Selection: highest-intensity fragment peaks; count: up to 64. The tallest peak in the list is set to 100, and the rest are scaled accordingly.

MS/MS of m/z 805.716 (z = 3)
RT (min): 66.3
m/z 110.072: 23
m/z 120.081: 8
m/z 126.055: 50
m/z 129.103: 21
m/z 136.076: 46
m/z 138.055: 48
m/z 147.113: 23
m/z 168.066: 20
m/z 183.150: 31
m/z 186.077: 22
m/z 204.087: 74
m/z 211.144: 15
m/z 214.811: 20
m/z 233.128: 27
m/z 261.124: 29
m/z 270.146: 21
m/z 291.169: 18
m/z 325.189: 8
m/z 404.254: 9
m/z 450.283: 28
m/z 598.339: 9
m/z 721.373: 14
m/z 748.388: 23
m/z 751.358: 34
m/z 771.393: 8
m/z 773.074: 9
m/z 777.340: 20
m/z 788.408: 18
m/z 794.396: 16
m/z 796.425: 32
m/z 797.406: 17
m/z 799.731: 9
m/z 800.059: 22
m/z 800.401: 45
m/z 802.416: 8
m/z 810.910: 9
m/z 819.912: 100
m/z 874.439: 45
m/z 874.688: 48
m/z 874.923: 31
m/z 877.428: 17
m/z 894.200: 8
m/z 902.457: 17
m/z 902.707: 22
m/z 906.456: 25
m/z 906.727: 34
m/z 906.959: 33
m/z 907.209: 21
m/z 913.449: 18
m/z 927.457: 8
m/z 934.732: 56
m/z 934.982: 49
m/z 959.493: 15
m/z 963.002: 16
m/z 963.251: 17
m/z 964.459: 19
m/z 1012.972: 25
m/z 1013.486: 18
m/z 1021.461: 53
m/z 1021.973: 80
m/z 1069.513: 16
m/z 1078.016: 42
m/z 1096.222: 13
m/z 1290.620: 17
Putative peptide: YPLNCADPTSERWFHGHLSGK
Assignment confidence: near certain
Lower-ranked matches: none
Formula: C108H155N31O31S | Bond coverage: 10 of 20 | Organism: Mus musculus
What each peak is: 110.072 imm. H, 120.081 imm. F, 129.103 y1-H2O, 136.076 imm. Y, 147.113 y1, 233.128 a2, 261.124 b2, 291.169 y3, 325.189 int. PLN, 404.254 y4, 598.339 y6, 771.393 y13²⁺, 777.340 b7, 799.731 prec-H2O³⁺, 800.059 prec-NH3³⁺, 810.910 y14-H2O²⁺, 819.912 y14²⁺, 877.428 y15²⁺, 964.459 y17²⁺, 1012.972 y18-NH3²⁺, 1021.461 y18²⁺, 1069.513 y19-NH3²⁺, 1078.016 y19²⁺

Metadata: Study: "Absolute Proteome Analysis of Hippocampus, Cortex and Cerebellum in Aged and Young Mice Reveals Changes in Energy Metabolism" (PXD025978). Sample origin: Mus musculus. Sample details: strain: C57BL/10J; extract: SDS lysate, MED FASP LysC and trypsin digest. Protein digestion was performed with trypsin. Instrument: Q Exactive HF (fragmentation by HCD).